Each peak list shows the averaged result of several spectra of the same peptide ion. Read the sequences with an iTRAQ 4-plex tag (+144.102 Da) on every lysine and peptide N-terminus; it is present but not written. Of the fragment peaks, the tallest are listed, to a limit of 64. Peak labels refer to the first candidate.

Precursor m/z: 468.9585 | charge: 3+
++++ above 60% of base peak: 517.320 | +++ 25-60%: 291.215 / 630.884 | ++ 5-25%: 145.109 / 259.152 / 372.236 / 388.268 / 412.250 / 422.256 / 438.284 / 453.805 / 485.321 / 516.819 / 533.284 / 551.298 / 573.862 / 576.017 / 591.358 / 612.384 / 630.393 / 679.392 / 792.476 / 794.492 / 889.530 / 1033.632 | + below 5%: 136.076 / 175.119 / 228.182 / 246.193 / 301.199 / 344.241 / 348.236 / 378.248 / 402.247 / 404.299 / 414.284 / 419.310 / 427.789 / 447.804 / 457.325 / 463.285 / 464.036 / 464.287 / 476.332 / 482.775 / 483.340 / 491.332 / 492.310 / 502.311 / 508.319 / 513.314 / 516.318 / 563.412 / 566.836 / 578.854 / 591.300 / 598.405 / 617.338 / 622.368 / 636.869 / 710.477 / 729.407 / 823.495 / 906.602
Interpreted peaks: 145.109 cleaved tag, 259.152 b1, 291.215 y1, 344.241 a2, 372.236 b2, 402.247 int KE, 412.250 y4(2+), 422.256 y2, 427.789 b5(2+), 463.285 prec-17(3+), 483.340 int PLK, 492.310 b6(2+), 508.319 y6-18(2+), 517.320 y6(2+), 533.284 y3-18, 551.298 y3, 573.862 y7(2+), 612.384 int PLKE, 823.495 y4, 1033.632 y6
Matches:
1. NIPLKEMK - confident
PTMs: only the fixed ones
Residues whose order the peaks leave open: P3-L4

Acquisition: The biological material was derived from Plasmodium falciparum. Fragmentation by HCD.